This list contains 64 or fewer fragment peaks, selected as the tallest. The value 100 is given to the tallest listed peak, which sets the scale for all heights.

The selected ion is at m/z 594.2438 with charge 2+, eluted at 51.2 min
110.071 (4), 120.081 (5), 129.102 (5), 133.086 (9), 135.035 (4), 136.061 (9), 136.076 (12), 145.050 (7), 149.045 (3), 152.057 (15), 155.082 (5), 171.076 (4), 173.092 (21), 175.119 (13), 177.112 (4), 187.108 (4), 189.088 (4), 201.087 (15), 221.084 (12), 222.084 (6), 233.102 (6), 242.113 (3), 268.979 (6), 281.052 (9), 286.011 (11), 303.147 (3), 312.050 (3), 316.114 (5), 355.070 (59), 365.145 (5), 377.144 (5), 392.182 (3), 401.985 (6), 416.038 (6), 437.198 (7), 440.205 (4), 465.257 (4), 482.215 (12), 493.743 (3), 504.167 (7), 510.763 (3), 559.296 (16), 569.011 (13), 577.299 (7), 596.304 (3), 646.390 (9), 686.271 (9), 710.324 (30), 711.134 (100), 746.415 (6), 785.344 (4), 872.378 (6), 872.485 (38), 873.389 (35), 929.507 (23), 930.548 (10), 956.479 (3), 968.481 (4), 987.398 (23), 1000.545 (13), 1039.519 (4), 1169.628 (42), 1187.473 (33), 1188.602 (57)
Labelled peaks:
1187.473  precursor
987.398  y8
173.092  a2
201.087  b2
686.271  y5
872.378  y7
316.114  b3
120.081  imm(F)
785.344  y6
440.205  y3
110.071  imm(H)
303.147  y2
Best candidate: AEDSVMDHHF - 0.90
Mods: none
Formula: C50H70N14O18S
Precursor error: +1.5 ppm
Backbone bonds with an ion: 6 of 9
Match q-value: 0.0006
Organism: Homo sapiens
Measured neutral mass: 1186.473 Da

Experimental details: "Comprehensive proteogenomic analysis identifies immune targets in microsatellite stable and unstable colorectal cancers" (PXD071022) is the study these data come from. The sample analysed here came from Homo sapiens. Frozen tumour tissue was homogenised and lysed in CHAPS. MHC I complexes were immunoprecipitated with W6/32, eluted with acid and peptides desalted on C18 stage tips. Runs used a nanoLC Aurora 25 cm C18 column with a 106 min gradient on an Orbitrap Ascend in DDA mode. Conditions of this sample: material: primary tumor tissue (colon); clinical group: colorectal adenocarcinoma; extract: HLA class I peptides (W6/32 immunoprecipitation). The peptides were measured without protease digestion. MS/MS acquired on Orbitrap Ascend.